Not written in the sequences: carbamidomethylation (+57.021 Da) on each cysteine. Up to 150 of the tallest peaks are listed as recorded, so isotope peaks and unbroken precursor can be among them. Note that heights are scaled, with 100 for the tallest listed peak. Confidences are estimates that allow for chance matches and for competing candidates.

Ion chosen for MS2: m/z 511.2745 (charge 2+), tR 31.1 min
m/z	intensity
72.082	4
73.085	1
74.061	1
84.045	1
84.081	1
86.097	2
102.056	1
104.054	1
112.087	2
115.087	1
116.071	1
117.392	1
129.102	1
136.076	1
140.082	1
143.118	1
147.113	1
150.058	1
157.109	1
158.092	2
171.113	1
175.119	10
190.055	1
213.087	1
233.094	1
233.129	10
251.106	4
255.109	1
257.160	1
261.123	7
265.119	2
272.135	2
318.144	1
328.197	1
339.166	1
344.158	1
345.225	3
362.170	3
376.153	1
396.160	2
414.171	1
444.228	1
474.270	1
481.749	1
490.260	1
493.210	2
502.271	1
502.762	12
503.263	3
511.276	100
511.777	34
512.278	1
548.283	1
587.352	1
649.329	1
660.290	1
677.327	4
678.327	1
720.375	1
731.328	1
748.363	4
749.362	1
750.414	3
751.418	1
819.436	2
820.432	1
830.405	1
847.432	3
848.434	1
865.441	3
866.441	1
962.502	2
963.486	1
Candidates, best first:
- RDYIGIER, probability 99%
Mods: none
Theoretical neutral mass: 1020.5352 Da
Matched intensity: 76%
Source protein: Methyltransferase (gst_1, A0A9W6GPP0)
Residues: 261-268
Neutral mass: 1020.534 Da
Fragment annotation:
prec^2	511.276
prec^2+i	511.777
prec-NH3^2	502.762
y1	175.119
prec-NH3^2+i	503.263
b7	847.432
y6	750.414
y7	865.441
b2	272.135
a7	819.436
y1-NH3	158.092
imm L/I	86.097
imm R-NH3	112.087
b4	548.283
imm Y	136.076
y5	587.352
y1-H2O	157.109
a7+i	820.432
b7+i	848.434
prec-H2O^2	502.271
b2-NH3	255.109
b7-NH3	830.405
imm E-H2O	84.045
y6+i	751.418
y7+i	866.441
y4	474.270
imm E	102.056
prec^2+2i	512.278

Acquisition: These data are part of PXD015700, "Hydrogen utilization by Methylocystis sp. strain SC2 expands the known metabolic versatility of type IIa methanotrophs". The sample is from Methylocystis hydrogenophila. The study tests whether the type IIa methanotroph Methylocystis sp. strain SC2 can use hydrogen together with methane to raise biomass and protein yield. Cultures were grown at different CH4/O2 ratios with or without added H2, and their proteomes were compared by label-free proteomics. The sample: strain: SC2; material: cells. The sample was digested using trypsin. The instrument was Q Exactive.